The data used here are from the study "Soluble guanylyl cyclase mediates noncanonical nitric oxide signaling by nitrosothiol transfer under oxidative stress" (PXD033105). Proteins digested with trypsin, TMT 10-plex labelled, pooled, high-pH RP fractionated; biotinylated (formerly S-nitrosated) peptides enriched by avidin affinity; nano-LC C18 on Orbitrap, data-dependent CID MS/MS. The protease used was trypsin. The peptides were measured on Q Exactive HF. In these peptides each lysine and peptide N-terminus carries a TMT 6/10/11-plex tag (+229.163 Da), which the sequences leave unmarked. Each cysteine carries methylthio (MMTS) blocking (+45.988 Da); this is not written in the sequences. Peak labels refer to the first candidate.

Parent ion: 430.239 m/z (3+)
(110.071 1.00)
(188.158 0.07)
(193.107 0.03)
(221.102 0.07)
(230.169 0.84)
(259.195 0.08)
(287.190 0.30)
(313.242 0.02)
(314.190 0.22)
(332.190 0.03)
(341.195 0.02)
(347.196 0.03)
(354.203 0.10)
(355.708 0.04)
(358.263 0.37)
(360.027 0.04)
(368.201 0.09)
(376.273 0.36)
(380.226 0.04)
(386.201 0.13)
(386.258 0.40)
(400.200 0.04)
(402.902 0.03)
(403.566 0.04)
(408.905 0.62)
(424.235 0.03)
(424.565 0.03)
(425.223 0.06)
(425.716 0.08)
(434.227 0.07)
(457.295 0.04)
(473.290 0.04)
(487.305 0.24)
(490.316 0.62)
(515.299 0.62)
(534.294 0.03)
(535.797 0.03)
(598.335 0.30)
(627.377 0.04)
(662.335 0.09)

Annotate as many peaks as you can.
110.071 → imm(H)
230.169 → tag ion
259.195 → a1
287.190 → b1
314.190 → y3++
358.263 → a2
376.273 → y1
386.258 → b2
400.200 → b5++
408.905 → prec-CH4SO+++
424.235 → prec-H2O+++
424.565 → prec-NH3+++
473.290 → y2-NH3
487.305 → a3
490.316 → y2
515.299 → b3
598.335 → b4-CH4SO
627.377 → y3
662.335 → b4

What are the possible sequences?
GVEM(+15.99)HNK
ID confidence: very strong